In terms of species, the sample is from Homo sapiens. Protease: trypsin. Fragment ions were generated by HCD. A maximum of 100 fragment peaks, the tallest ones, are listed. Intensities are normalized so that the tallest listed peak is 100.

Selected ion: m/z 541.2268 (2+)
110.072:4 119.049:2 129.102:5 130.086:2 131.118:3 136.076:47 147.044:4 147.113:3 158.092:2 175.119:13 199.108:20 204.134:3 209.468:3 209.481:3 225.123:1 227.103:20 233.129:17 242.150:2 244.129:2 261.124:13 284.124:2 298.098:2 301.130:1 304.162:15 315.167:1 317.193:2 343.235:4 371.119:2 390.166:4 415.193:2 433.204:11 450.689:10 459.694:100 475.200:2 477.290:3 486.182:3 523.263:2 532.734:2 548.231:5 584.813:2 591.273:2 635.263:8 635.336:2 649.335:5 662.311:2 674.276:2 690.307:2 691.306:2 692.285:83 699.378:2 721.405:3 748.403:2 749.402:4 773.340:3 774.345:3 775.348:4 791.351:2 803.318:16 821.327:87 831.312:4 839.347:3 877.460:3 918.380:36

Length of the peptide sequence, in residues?
Its length is 9 residues.

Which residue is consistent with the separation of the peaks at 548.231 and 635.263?
The difference is 87.032, which corresponds to serine (S), residue mass 87.032.

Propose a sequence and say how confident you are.
YPEGSDQ[Deamidated]ER
How sure: very strong, 99%

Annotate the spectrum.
[(175.119, "y1"), (304.162, "y2"), (433.204, "y3"), (548.231, "y4"), (635.263, "y5"), (692.285, "y6"), (821.327, "y7"), (918.380, "y8"), (459.694, "y8++"), (261.124, "b2"), (390.166, "b3"), (158.092, "y1-NH3"), (415.193, "y3-H2O"), (674.276, "y6-H2O"), (803.318, "y7-H2O"), (450.689, "y8-H2O++"), (233.129, "a2"), (199.108, "int PE-CO"), (227.103, "int PE"), (284.124, "int PEG"), (486.182, "int PEGSD"), (136.076, "immonium Y")]